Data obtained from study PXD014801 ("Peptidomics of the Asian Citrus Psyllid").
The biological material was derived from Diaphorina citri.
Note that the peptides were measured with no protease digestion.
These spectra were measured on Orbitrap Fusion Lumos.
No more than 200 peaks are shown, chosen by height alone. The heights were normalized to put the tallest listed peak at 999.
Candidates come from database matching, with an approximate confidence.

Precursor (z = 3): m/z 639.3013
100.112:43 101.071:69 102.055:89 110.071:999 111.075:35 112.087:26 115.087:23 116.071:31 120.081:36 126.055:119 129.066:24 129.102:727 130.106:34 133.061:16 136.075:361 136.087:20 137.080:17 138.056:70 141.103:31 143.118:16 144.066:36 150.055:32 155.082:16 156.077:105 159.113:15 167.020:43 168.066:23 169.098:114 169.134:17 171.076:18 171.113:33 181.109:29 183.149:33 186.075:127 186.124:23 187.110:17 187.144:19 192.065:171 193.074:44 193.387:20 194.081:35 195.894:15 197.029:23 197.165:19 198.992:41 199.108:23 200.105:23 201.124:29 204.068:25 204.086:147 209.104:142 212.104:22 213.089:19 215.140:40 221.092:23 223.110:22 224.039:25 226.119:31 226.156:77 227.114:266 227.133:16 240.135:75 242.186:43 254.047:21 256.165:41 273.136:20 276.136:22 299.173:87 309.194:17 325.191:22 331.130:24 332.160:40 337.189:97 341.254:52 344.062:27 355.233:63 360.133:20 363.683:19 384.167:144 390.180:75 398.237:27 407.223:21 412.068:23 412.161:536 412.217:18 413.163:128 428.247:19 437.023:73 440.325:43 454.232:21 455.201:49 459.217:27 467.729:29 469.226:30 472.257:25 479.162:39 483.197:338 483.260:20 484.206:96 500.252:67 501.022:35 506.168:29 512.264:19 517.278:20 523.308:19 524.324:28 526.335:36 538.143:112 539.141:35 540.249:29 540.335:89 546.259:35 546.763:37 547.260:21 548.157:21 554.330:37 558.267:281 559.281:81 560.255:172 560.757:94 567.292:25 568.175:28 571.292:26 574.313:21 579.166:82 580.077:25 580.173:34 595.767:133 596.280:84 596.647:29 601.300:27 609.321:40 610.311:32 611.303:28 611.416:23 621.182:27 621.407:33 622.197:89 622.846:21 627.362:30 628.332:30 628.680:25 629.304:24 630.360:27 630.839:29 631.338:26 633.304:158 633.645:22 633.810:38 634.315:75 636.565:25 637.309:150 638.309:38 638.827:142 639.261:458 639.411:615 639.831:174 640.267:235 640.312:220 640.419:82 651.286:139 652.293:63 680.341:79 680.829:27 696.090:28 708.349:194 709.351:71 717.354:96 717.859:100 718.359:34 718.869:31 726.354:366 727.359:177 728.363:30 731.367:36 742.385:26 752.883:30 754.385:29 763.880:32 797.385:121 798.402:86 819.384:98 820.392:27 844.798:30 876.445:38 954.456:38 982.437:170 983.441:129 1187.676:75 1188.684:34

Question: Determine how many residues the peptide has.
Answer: The peptide has 18 residues.

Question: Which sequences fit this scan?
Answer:
- (-17.03)-QYHAPAPAYHAPAPAYHA | confident

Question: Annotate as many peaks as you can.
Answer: y2 = 227.11 | y3 = 390.18 | y5 = 558.27 | y6 = 629.30 | y7 = 726.35 | y7++ = 363.68 | y8 = 797.39 | y9++ = 467.73 | y12++ = 633.30 | y14++ = 717.35 | b3 = 412.16 | b4 = 483.20 | b6 = 651.29 | b8 = 819.38 | b9 = 982.44 | b10++ = 560.26 | b11++ = 595.77 | y2-H2O = 209.10 | a3 = 384.17 | a4 = 455.20 | internal AP-CO = 141.10 | internal AP = 169.10 | internal APA = 240.14 | internal PAY = 332.16 | internal PAPAY = 500.25 | internal PAPAYH = 637.31 | immonium Q = 101.07 | immonium H = 110.07 | immonium Y = 136.08 | immonium H M+1 = 111.08 | immonium Y M+1 = 137.08 | b3 M+1 = 413.16 | b10++ M+1 = 560.76 | y12++ M+1 = 633.81 | internal PAPAYH M+1 = 638.31 | b6 M+1 = 652.29 | y14++ M+1 = 717.86 | y14++ M+2 = 718.36 | y7 M+1 = 727.36 | y7 M+2 = 728.36 | b8 M+1 = 820.39 | b9 M+1 = 983.44